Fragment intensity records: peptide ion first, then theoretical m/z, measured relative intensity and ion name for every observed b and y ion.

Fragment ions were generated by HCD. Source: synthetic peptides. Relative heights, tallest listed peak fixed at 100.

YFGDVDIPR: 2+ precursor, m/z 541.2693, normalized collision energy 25
272.172 9 y2
311.139 23 b2
368.160 4 b3
385.256 8 y3
459.738 7 y8(2+)
483.187 5 b4
500.283 13 y4
582.256 2 b5
599.351 13 y5
697.283 1 b6
714.378 7 y6
771.400 100 y7
918.468 16 y8

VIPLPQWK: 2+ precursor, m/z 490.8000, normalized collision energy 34
147.113 1 y1
213.160 9 b2
279.655 4 y4(2+)
333.192 20 y2
384.724 12 y6(2+)
461.251 3 y3
558.303 100 y4
671.388 7 y5
768.440 32 y6

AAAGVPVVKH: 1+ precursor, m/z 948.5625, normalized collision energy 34
143.081 7 b2
156.077 100 y1
214.119 7 b3
271.140 67 b4
284.172 42 y2
370.208 42 b5
383.240 30 y3
467.261 18 b6
566.330 25 b7
579.361 93 y5
665.398 7 b8
735.451 5 y7
806.488 4 y8

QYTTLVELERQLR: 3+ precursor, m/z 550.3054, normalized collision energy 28
175.119 2 y1
286.685 3 y4(2+)
292.129 5 b2
393.177 2 b3
407.748 8 y6(2+)
472.270 23 y7(2+)
521.804 80 y8(2+)
578.346 73 y9(2+)
628.870 67 y10(2+)
679.394 100 y11(2+)
760.925 14 y12(2+)

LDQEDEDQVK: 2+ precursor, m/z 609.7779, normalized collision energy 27
147.113 33 y1
229.118 39 b2
246.181 16 y2
357.177 24 b3
495.722 53 y8(2+)
553.236 22 y9(2+)
618.309 32 y5
733.336 77 y6
862.379 100 y7
990.437 42 y8
1105.464 75 y9

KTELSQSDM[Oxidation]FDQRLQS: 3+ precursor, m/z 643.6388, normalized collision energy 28
106.050 50 y1
234.108 32 y2
359.193 32 b3
387.703 9 b7(2+)
445.217 14 b8(2+)
472.277 50 b4
503.294 36 y4
518.734 36 b9(2+)
520.745 18 y8(2+)
559.309 36 b5
631.352 73 y5
687.367 45 b6
746.379 100 y6
774.399 27 b7
791.862 64 b13(2+)
848.404 82 b14(2+)
889.426 86 b8
893.448 82 y7
912.433 32 b15(2+)
1036.462 27 b9

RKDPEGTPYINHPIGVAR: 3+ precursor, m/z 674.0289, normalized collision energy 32
175.119 8 y1
246.156 3 y2
285.203 2 b2
306.695 9 y6(2+)
375.224 10 y7(2+)
392.701 2 b7(2+)
400.230 41 b3
402.246 10 y4
432.246 5 y8(2+)
441.227 4 b8(2+)
488.788 3 y9(2+)
515.330 6 y5
522.759 7 b9(2+)
579.301 4 b10(2+)
612.383 100 y6
618.846 11 y11(2+)
626.326 5 b5
636.323 6 b11(2+)
683.347 6 b6
697.881 2 y13(2+)
704.852 17 b12(2+)
749.442 17 y7
753.378 2 b13(2+)
784.395 10 b7
809.920 2 b14(2+)
810.928 14 y15(2+)
838.431 2 b15(2+)
863.485 21 y8
932.489 1 y17(2+)
976.569 6 y9
1044.511 7 b9
1139.632 3 y10
1157.595 4 b10
1236.685 6 y11
1271.638 15 b11
1408.697 2 b12

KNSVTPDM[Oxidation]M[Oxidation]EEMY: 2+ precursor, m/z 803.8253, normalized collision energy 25
182.081 17 y1
313.122 42 y2
330.177 6 b3
429.246 28 b4
530.293 100 b5
583.247 6 b10(2+)
647.768 38 b11(2+)
889.408 8 b8
1077.357 53 y8
1165.486 8 b10
1178.405 19 y9
1294.529 18 b11

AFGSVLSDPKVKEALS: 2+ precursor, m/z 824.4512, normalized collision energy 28
219.113 35 b2
219.134 12 y2
276.134 23 b3
290.171 2 y3
363.166 37 b4
419.214 4 y4
436.266 3 y8(2+)
462.235 36 b5
537.295 2 y10(2+)
547.309 39 y5
575.319 19 b6
593.838 13 y11(2+)
615.348 3 b12(2+)
643.372 13 y12(2+)
646.377 7 y6
662.351 7 b7
679.869 17 b13(2+)
686.888 11 y13(2+)
715.398 67 y14(2+)
771.930 47 b15(2+)
774.472 3 y7
777.378 29 b8
788.933 8 y15(2+)
871.525 100 y8
986.552 11 y9
1002.525 2 b10
1073.584 38 y10
1101.594 10 b11
1186.668 37 y11
1229.689 5 b12
1285.736 10 y12
1358.731 3 b13
1372.768 2 y13
1429.790 11 y14

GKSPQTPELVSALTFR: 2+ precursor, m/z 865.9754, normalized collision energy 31
175.119 5 y1
186.124 12 b2
273.156 8 b3
322.187 1 y2
423.235 2 y3
498.267 2 b5
536.319 1 y4
566.822 5 y10(2+)
599.315 10 b6
607.356 2 y5
617.346 2 y11(2+)
694.388 14 y6
729.901 26 y13(2+)
773.417 9 y14(2+)
793.457 11 y7
837.465 1 y15(2+)
906.541 8 y8
1035.583 5 y9
1132.636 100 y10
1233.684 27 y11
1361.742 5 y12
1458.795 13 y13
1545.827 3 y14

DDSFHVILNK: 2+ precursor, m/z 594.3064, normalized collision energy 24
147.113 75 y1
261.156 50 y2
374.240 25 y3
479.279 100 y8(2+)
487.324 25 y4
536.793 50 y9(2+)
586.392 25 y5
602.221 50 b5
701.289 50 b6
723.451 50 y6
814.373 75 b7
927.457 75 b8
1041.500 25 b9

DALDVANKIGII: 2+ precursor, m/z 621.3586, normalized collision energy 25
132.102 16 y1
187.071 33 b2
245.186 13 y2
300.155 25 b3
302.207 8 y3
415.182 66 b4
499.269 8 b10(2+)
514.251 21 b5
528.327 7 y10(2+)
543.386 8 y5
585.288 10 b6
657.429 32 y6
699.331 6 b7
728.466 100 y7
827.535 34 y8
940.510 23 b9
942.562 70 y9
997.531 54 b10
1055.646 5 y10
1110.615 16 b11

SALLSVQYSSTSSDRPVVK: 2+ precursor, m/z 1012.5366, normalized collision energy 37
147.113 10 y1
159.076 25 b2
272.160 100 b3
385.245 10 b4
442.302 14 y4
472.277 10 b5
598.404 40 y5
713.430 6 y6
800.462 8 y7
887.495 10 y8
988.542 12 y9
1075.574 28 y10
1162.606 60 y11
1325.670 76 y12
1453.728 60 y13
1552.797 21 y14
1639.829 40 y15
1752.913 9 y16

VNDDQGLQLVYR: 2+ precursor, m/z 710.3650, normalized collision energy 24
175.119 19 y1
214.119 40 b2
329.146 19 b3
338.182 77 y2
437.251 40 y3
444.173 22 b4
488.782 4 y8(2+)
546.296 1 y9(2+)
550.335 45 y4
572.231 17 b5
603.809 4 y10(2+)
629.253 4 b6
660.831 19 y11(2+)
678.393 58 y5
742.337 10 b7
791.477 21 y6
848.499 100 y7
870.395 8 b8
976.557 35 y8
983.479 11 b9
1082.548 12 b10
1091.584 29 y9
1206.611 67 y10
1245.611 3 b11
1320.654 8 y11